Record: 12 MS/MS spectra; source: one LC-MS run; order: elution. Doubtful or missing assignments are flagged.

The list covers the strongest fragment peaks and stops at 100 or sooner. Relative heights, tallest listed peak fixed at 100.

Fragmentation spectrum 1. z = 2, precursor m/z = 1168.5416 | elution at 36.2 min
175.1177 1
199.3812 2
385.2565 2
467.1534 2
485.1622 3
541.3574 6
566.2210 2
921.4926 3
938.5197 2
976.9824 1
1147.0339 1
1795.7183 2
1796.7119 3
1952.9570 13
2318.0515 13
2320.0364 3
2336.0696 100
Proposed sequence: N(-nh3)NGDTVC(cam)ISSETHPNADRPLR
Confidence: very low, 20%
Lower-ranked matches: NN(-nh3)GDTVC(cam)ISSETHPNADRPLR (very low, 20%); none of these (low, 60%)
Same sequence; the site is what is uncertain.
Ions assigned (first sequence):
parent: 2336.0696
y17: 1952.9570
y4: 541.3574
b17 13C: 1796.7119
y8-NH3: 921.4926
b5: 485.1622
b6-H2O: 566.2210
b17: 1795.7183
y8: 938.5197
y3: 385.2565
b5-H2O: 467.1534
y17²⁺: 976.9824
y1: 175.1177

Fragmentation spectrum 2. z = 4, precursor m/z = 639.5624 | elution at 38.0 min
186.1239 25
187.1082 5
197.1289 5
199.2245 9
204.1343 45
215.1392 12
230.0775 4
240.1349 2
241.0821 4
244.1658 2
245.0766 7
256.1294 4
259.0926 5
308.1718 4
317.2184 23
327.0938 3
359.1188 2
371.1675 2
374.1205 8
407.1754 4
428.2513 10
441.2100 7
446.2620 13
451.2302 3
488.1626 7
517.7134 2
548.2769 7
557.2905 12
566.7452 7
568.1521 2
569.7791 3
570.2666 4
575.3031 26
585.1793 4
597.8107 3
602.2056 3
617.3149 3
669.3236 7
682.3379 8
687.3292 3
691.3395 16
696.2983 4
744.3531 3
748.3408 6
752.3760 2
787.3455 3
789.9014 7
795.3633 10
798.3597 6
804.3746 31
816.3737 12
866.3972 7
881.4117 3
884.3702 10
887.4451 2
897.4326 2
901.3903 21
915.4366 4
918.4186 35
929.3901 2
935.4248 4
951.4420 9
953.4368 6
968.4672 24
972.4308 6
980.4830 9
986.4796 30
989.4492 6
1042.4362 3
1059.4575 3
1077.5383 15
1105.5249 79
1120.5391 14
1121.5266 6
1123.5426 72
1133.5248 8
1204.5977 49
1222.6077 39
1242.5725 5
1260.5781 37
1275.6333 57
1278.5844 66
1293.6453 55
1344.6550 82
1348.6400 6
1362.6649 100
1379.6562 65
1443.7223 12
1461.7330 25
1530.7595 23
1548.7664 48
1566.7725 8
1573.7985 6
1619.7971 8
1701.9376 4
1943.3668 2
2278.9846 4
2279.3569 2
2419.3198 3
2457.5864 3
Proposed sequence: EIK(cam)GSDEVAHVASVSANNDEEIGK
Confidence: low, 45%
Lower-ranked matches: (cam)-EIKGSDEVAHVASVSANNDEEIGK (very low, 25%); none of these (very low, 30%)
Same sequence; the site is what is uncertain.
Ions assigned (first sequence):
b13-H2O: 1362.6649
b10-H2O: 1105.5249
b10: 1123.5426
b12-H2O: 1275.6333
b12: 1293.6453
b11-H2O: 1204.5977
b15-H2O: 1548.7664
y2: 204.1343
b11: 1222.6077
y8: 918.4186
y7: 804.3746
b9: 986.4796
y5: 575.3031
y2-H2O: 186.1239
b14-H2O: 1461.7330
b9-H2O: 968.4672
y3: 317.2184
y8-NH3: 901.3903
y4: 446.2620
a2: 215.1392
b7: 816.3737
y5-H2O: 557.2905
b3: 428.2513
internal-DEE: 374.1205
b15: 1566.7725
b16-H2O: 1619.7971
internal-NDEE: 488.1626
b6-H2O: 669.3236
internal-DE: 245.0766
y9-NH3: 972.4308
y9: 989.4492
b7-H2O: 798.3597
internal-EE: 259.0926
y2-NH3: 187.1082
internal-ND: 230.0775
b8: 915.4366
internal-EE-H2O: 241.0821
internal-VAH: 308.1718
b6: 687.3292
y10-NH3: 1059.4575
y7-NH3: 787.3455
b8-H2O: 897.4326
internal-NDE: 359.1188
a8: 887.4451

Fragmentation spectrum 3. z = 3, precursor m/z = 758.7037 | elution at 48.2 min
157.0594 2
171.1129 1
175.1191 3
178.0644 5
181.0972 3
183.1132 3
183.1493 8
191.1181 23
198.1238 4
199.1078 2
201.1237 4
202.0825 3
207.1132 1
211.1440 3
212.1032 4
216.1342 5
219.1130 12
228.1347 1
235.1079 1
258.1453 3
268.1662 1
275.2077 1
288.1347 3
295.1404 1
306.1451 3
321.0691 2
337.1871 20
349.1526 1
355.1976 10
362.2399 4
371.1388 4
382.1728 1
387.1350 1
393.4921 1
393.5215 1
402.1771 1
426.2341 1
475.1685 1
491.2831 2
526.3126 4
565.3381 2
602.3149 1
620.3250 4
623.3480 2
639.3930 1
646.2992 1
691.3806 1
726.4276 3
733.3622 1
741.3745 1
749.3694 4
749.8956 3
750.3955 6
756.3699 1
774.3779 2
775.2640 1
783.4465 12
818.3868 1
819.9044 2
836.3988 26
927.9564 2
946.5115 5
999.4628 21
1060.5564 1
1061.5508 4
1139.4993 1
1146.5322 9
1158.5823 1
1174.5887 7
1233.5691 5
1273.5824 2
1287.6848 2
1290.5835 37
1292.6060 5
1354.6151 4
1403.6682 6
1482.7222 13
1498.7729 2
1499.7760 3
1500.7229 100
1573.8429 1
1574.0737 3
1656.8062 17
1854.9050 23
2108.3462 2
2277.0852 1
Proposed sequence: AFSNPTK(fo)PIGSFYSEEESKK
Confidence: fairly high, 90%
Ions assigned:
y13: 1500.7229
y11: 1290.5835
y7: 836.3988
a2: 191.1181
y16: 1854.9050
y8: 999.4628
internal-PTK(fo)-H2O: 337.1871
y14: 1656.8062
y13-H2O: 1482.7222
b2: 219.1130
internal-PTK(fo): 355.1976
y9: 1146.5322
internal-PI-CO: 183.1493
y12: 1403.6682
y10: 1233.5691
internal-SK: 216.1342
y5: 620.3250
internal-NP: 212.1032
internal-SK-H2O: 198.1238
y3: 362.2399
y6: 749.3694
b3: 306.1451
internal-SN: 202.0825
b3-H2O: 288.1347
internal-TK(fo): 258.1453
internal-PT-H2O: 181.0972
internal-PI: 211.1440
y4: 491.2831
y16²⁺: 927.9564
b7: 774.3779
internal-PT: 199.1078
internal-PTK(fo)PI: 565.3381
y14-H2O²⁺: 819.9044
internal-IG: 171.1129
y7-H2O: 818.3868
y2: 275.2077
b7-H2O: 756.3699
b4-H2O: 402.1771
internal-FS-CO: 207.1132
internal-FS: 235.1079
internal-SEEE: 475.1685
y5-H2O: 602.3149
internal-PIG: 268.1662
internal-FSN: 349.1526

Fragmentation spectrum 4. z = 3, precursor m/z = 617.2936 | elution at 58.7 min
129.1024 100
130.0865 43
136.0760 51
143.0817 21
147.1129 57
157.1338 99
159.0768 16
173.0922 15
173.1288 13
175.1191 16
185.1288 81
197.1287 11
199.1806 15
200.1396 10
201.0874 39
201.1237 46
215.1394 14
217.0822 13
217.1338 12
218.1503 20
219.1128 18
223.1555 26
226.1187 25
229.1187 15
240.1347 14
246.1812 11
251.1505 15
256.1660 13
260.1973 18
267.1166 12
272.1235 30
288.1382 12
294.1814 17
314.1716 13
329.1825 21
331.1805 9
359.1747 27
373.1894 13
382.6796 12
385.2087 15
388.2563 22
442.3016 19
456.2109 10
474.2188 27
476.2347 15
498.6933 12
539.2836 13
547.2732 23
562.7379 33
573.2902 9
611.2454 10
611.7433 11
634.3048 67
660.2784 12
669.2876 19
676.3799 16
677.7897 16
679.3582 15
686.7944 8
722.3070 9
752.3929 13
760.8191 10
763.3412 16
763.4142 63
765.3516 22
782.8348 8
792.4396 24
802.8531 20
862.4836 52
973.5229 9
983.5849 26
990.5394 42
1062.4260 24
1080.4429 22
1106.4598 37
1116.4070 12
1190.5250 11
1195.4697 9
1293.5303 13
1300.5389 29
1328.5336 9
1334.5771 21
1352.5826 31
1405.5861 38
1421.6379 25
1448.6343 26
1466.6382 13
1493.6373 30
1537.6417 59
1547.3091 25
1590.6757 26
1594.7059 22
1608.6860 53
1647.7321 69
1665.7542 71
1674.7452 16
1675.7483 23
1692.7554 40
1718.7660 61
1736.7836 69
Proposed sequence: LAAEIIDAYNNTGTAFK + a calcium ion in place of two protons (+37.947 Da) (site open)
Confidence: low, 40%
Lower-ranked matches: none of these (low, 60%)
Ions assigned:
y1-H2O: 129.1024
a2: 157.1338
b2: 185.1288
y15: 1665.7542
y16: 1736.7836
y15-H2O: 1647.7321
y16-H2O: 1718.7660
y1: 147.1129
imm. Y: 136.0760
y1-NH3: 130.0865
y12: 1352.5826
internal-AAE: 272.1235
y13-NH3: 1448.6343
y14: 1594.7059
y12-H2O: 1334.5771
y2: 294.1814
b4: 385.2087
b3: 256.1660
internal-AEI: 314.1716
y11-NH3²⁺: 611.7433
y11-H2O²⁺: 611.2454

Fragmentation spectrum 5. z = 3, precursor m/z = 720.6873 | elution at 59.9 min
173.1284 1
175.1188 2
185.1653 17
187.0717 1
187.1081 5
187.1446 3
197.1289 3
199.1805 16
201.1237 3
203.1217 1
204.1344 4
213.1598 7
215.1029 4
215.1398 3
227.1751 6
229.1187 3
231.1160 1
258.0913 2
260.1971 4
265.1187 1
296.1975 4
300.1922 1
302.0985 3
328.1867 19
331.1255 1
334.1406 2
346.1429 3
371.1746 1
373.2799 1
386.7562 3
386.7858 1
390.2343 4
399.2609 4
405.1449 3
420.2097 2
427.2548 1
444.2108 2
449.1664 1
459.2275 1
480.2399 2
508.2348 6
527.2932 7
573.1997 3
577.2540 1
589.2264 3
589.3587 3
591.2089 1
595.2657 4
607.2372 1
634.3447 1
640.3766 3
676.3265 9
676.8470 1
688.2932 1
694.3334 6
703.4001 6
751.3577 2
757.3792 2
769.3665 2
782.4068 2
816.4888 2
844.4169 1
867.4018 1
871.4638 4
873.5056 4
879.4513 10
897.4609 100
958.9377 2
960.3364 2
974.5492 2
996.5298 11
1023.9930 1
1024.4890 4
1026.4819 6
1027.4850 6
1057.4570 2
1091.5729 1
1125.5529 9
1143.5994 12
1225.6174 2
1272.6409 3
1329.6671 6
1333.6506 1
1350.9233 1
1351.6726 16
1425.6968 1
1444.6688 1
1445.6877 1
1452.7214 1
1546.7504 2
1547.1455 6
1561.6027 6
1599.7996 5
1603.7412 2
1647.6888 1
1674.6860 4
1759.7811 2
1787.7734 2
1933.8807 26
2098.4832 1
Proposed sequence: ILSSC(cam)FTPEETGINSELIK, carrying a sodium ion in place of a proton (+21.982 Da) at an undetermined site
Confidence: fairly high, 90%
Ions assigned:
y17: 1933.8807
a2: 199.1805
y12: 1351.6726
y6: 703.4001
b2: 227.1751
y14: 1599.7996
b3-H2O: 296.1975
y8: 873.5056
y2: 260.1971
y3²⁺: 187.1446
y5: 589.3587
b9: 1057.4570
a16: 1759.7811
internal-INSE: 444.2108
y7: 816.4888
b16: 1787.7734
y17-NH3²⁺: 958.9377
y9: 974.5492
y18²⁺: 1023.9930
y3: 373.2799
y12-H2O: 1333.6506
internal-NSE: 331.1255
y13: 1452.7214
Likely also present: VLDVMGTDGEFVPC(cam)LHSVGK, charge 3, m/z 720.69; its peaks: y2 204.1344, b2 213.1598, b3 328.1867, y4 390.2343, b4 427.2548, y5 527.2932, y6 640.3766, y8 897.4609, y9 996.5298, y10 1143.5994, y11 1272.6409, y12 1329.6671

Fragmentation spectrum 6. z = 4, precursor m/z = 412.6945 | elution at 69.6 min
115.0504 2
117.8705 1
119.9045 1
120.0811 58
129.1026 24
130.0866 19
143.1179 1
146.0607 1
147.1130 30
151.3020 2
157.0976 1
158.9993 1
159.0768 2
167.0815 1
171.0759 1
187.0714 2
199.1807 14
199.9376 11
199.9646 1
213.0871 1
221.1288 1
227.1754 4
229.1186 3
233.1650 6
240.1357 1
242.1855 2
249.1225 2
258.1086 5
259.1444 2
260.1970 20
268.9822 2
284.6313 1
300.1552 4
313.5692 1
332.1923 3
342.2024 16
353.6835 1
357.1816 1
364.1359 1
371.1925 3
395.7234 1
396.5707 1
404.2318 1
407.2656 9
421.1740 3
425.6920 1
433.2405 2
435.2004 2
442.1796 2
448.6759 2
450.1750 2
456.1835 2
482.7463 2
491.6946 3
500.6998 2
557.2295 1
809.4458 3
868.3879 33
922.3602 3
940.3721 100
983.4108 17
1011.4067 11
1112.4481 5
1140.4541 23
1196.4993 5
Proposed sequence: GGVDTFLPDAETFIK plus a calcium ion in place of two protons (+37.947 Da), site not determined
Confidence: fairly high, 90%
Ions assigned:
b9: 940.3721
imm. F: 120.0811
y1: 147.1130
y1-H2O: 129.1026
b11: 1140.4541
y2: 260.1970
y1-NH3: 130.0866
a10: 983.4108
b10: 1011.4067
y3: 407.2656
b9-H2O: 922.3602
internal-DA: 187.0714
y2-H2O: 242.1855
b2: 115.0504
internal-TF: 249.1225
internal-DA-CO: 159.0768
internal-GV: 157.0976
internal-PD: 213.0871
internal-TF-CO: 221.1288

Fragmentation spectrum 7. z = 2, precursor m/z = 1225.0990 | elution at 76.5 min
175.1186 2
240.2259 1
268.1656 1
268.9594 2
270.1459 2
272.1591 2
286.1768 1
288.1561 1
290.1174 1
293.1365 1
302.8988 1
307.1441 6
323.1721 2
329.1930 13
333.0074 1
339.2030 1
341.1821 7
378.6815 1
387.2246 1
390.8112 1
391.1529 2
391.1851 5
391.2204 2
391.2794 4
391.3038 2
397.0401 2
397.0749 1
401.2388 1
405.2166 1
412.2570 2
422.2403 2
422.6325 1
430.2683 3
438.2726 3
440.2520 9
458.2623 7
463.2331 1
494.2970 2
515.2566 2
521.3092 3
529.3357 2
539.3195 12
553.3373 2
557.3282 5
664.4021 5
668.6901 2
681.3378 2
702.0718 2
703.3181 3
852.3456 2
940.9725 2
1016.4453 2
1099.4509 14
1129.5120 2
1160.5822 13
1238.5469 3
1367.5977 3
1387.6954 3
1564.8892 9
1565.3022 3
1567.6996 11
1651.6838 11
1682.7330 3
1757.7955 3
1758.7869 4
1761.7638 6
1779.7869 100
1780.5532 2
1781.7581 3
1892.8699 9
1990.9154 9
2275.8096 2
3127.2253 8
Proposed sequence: GLTSVVIPDTVESIGYDAFGVC(cam)K, carrying a sodium ion in place of a proton (+21.982 Da) at an undetermined site
Confidence: fairly high, 90%
Ions assigned:
y16: 1779.7869
b6-H2O: 539.3195
y14: 1567.6996
y17: 1892.8699
b5-H2O: 440.2520
b4-H2O: 341.1821
b5: 458.2623
y16-H2O: 1761.7638
y2: 307.1441
b6: 557.3282
y12: 1367.5977
y11: 1238.5469
a5: 430.2683
y15: 1682.7330
y6: 681.3378
a6: 529.3357
internal-TSV-H2O: 270.1459
b3: 272.1591
y4: 463.2331
internal-SVV: 286.1768
internal-LTSV: 401.2388
internal-TSVV: 387.2246
internal-TSV: 288.1561
internal-SVV-H2O: 268.1656
y2-NH3: 290.1174

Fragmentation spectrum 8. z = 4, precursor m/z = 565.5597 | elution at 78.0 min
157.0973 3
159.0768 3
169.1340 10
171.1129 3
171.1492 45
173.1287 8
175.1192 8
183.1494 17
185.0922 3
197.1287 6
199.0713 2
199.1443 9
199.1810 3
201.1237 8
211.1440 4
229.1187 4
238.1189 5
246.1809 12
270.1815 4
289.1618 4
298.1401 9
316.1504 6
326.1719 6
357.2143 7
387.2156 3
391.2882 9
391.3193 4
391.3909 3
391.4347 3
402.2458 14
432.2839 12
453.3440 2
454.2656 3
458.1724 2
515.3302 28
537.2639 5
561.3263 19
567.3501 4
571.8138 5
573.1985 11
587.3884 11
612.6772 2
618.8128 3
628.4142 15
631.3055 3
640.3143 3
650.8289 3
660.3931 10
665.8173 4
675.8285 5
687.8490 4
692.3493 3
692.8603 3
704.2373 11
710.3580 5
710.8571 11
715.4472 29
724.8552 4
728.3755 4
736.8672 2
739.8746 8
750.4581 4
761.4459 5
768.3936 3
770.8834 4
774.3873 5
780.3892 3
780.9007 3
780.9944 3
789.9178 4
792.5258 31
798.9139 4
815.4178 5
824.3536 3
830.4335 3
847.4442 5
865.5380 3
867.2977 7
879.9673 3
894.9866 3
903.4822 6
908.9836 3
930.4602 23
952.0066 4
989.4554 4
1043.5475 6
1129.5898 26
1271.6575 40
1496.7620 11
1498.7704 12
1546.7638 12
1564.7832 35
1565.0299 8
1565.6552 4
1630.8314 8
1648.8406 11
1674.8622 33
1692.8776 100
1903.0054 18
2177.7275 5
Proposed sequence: VVASPLPVEIVELNTVESVVK with a calcium ion in place of two protons (+37.947 Da); the site is not settled
Confidence: fairly high, 90%
Ions assigned:
y15: 1692.8776
a2: 171.1492
b12: 1271.6575
y15-H2O: 1674.8622
b9: 930.4602
y5: 561.3263
y17: 1903.0054
internal-PL-CO: 183.1494
y4: 432.2839
y2: 246.1809
b14: 1498.7704
y13: 1496.7620
internal-PV-CO: 169.1340
y6: 660.3931
internal-VES-H2O: 298.1401
b2: 199.1443
internal-TV: 201.1237
y3²⁺: 173.1287
y13-H2O²⁺: 739.8746
b4: 357.2143
internal-PV: 197.1287
internal-VES: 316.1504
b10: 1043.5475
y16²⁺: 903.4822
y7: 761.4459
b3: 270.1815
y17²⁺: 952.0066
internal-PL: 211.1440
internal-VE: 229.1187
b6: 567.3501
internal-AS: 159.0768
internal-VA: 171.1129
internal-SP-CO: 157.0973
b5: 454.2656
internal-SP: 185.0922

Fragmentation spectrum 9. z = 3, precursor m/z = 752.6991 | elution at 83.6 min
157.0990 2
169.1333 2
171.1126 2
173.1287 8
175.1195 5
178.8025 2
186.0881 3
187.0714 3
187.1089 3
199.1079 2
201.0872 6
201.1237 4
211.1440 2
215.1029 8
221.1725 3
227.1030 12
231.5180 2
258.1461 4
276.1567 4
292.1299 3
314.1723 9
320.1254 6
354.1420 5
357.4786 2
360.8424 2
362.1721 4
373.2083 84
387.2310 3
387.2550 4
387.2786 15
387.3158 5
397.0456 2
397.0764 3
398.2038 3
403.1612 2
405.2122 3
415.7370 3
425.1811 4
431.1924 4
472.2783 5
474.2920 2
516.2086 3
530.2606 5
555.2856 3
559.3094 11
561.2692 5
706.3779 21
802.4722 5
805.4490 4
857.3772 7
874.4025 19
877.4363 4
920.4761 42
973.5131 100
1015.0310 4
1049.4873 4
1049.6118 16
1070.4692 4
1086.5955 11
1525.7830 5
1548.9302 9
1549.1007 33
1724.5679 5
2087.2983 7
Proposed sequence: N(deam)GFLQQNAFDSIDVFSVPEK
Confidence: fairly high, 95%
Ions assigned:
y3: 373.2083
y8: 920.4761
y6: 706.3779
b8: 874.4025
y5: 559.3094
b8-NH3: 857.3772
b3: 320.1254
y4: 472.2783
b5: 561.2692
y7: 805.4490
y2-H2O: 258.1461
y2: 276.1567
internal-DVF: 362.1721
y3²⁺: 187.1089
a3: 292.1299

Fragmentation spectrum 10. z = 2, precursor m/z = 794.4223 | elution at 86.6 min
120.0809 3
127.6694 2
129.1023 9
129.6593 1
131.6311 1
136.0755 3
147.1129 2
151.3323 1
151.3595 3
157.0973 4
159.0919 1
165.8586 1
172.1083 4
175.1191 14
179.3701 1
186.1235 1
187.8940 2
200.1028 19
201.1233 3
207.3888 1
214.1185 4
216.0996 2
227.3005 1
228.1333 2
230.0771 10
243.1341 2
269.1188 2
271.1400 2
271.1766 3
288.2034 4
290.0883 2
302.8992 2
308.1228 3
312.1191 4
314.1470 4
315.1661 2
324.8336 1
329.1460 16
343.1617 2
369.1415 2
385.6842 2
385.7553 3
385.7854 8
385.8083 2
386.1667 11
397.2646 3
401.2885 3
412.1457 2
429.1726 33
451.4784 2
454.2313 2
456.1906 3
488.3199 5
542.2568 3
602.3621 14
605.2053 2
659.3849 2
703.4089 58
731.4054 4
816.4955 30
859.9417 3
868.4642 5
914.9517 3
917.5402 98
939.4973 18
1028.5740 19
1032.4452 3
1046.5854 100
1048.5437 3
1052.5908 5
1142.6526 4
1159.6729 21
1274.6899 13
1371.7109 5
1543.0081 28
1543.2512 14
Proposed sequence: (carb)-GVNDLETLTNSLLR
Confidence: fairly high, 85%
Lower-ranked matches: none of these (very low, 15%)
Ions assigned:
y9: 1046.5854
y8: 917.5402
y6: 703.4089
b4: 429.1726
y7: 816.4955
y10: 1159.6729
y9-H2O: 1028.5740
b2: 200.1028
internal-VND: 329.1460
y5: 602.3621
y1: 175.1191
y11: 1274.6899
internal-ND: 230.0771
y4: 488.3199
y12-NH3: 1371.7109
y2: 288.2034
internal-VN: 214.1185
b3: 314.1470
y10-NH3: 1142.6526
a2: 172.1083
y2-NH3: 271.1766
b5: 542.2568
y3: 401.2885
internal-SL: 201.1233
internal-NSL: 315.1661
internal-LE: 243.1341
b4-NH3: 412.1457
internal-NDL: 343.1617
internal-TN: 216.0996
internal-VN-CO: 186.1235

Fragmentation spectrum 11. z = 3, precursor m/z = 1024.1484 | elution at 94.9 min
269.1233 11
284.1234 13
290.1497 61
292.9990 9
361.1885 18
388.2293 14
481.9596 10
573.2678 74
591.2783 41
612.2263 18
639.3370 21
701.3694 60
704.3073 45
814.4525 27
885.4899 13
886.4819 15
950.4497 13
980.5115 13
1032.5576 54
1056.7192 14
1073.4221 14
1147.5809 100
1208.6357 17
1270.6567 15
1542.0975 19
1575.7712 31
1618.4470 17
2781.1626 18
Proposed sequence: (carb)-FVAETMLSEMQNAGSGNIDFAIQNAGGVR
Confidence: low, 40%
Lower-ranked matches: none of these (low, 60%)
Ions assigned:
y11: 1147.5809
b5-H2O: 573.2678
b2: 290.1497
y7: 701.3694
y10: 1032.5576
b6-H2O: 704.3073
b5: 591.2783
y16: 1575.7712
y8: 814.4525
b3: 361.1885
y4: 388.2293
y9: 885.4899

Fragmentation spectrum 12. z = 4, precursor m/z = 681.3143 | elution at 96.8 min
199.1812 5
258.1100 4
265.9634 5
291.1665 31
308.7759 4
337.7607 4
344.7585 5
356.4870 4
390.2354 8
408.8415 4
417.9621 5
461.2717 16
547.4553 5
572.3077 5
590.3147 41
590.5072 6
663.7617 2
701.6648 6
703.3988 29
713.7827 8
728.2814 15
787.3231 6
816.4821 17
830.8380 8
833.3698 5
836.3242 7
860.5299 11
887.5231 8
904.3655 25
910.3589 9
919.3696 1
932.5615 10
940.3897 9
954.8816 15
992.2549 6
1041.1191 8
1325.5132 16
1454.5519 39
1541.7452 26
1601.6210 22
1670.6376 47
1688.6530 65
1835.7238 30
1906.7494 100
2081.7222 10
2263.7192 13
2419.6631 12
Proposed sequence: DGNIITGC(cam)GAGAAEEFSFALIEAVSGK with a calcium ion in place of two protons (+37.947 Da) (unlocalised)
Confidence: low, 40%
Lower-ranked matches: none of these (low, 60%)
Ions assigned:
b19: 1906.7494
b17: 1688.6530
b17-H2O: 1670.6376
y6: 590.3147
b15: 1454.5519
y3: 291.1665
b18: 1835.7238
y7: 703.3988
b16: 1601.6210
y8: 816.4821
y5: 461.2717
b14: 1325.5132
y9: 887.5231
y4: 390.2354
y6-H2O: 572.3077

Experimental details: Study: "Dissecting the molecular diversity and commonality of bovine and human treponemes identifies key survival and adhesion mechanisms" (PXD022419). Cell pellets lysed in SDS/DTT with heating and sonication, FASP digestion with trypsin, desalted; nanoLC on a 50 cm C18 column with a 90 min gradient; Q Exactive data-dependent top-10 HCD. Sample conditions: organism: Treponema phagedenis; material: cell pellet. Digestion: trypsin. Measurements were performed with Q Exactive as the instrument.